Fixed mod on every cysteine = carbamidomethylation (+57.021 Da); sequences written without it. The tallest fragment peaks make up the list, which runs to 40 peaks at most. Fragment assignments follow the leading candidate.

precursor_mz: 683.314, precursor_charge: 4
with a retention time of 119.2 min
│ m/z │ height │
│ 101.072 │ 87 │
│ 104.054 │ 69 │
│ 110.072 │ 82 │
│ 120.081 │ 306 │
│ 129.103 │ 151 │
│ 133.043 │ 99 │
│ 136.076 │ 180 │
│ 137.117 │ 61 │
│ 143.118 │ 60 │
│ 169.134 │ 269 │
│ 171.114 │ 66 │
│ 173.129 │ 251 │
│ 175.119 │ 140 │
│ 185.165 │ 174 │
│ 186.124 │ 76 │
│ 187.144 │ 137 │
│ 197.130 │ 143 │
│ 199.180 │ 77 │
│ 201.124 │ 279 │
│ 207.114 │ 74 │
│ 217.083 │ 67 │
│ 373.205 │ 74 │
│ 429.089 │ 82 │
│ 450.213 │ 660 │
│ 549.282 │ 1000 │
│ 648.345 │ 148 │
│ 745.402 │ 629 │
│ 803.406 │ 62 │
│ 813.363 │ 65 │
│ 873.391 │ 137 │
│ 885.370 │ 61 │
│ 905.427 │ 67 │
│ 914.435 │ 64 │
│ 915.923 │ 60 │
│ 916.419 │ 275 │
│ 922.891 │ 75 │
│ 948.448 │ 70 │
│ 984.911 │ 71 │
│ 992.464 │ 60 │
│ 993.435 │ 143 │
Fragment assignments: [(175.119, "y1 +R"), (450.213, "y4 +GMS"), (549.282, "y5 +V"), (648.345, "y6 +V"), (745.402, "y7 +P"), (373.205, "y7++"), (905.427, "y8 +C"), (992.464, "y9 +S"), (201.124, "b2 +IS"), (984.911, "b16-NH3++"), (173.129, "a2"), (169.134, "internal-PV-CO"), (197.130, "internal-PV"), (217.083, "internal-SE"), (101.072, "imm Q"), (104.054, "imm M"), (110.072, "imm H"), (120.081, "imm F"), (133.043, "imm C(cam)")]
Matches:
#1 ISFDDQHFEKFQSESCPVVGMSR (fairly confident)
Chemical formula: C118H176N32O39S2 | Backbone bonds with an ion: 8 of 22 | Source protein: Kinesin-like protein KIF1A (KIF1A, Q12756) | Position in protein: 911-933 | Precursor neutral mass: 2729.227 Da | Order taken from the database: I1-S2, F3-E14, G20-S22

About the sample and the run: Biological source: Homo sapiens. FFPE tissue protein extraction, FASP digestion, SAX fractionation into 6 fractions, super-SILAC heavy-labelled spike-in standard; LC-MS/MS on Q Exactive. The sample: material: prostate tissue, FFPE radical prostatectomy; extract: whole cell protein extract, FASP digest; method: super-SILAC spike-in, SAX fractionation, Q Exactive. Digestion: trypsin. The peptide ions were fragmented by HCD.